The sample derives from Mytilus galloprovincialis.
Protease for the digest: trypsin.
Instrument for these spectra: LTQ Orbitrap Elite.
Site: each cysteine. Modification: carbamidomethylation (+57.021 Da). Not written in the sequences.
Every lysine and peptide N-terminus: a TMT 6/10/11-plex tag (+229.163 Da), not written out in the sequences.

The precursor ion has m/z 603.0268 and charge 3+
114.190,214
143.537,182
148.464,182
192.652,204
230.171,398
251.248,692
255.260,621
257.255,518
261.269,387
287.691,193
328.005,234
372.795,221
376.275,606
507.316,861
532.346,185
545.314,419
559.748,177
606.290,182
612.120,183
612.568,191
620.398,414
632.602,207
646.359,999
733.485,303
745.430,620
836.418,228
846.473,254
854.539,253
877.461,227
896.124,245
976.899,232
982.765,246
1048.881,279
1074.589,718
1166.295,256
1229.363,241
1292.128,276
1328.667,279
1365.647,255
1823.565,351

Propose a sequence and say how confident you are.
SLDTVTLDLLMK - high

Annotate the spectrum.
mz,ion
230.17,intact tag
376.28,y1
507.32,y2
545.31,b3
620.40,y3
646.36,b4
733.49,y4
745.43,b5
846.47,b6
1074.59,b8

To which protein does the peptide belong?
Actin-related protein 2/3 complex subunit 5 (MGAL_10B032881, A0A8B6DAL8), residues 96 to 107.

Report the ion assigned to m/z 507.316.
m/z 507.316: y2, the last 2 residues (MK), charge 1+.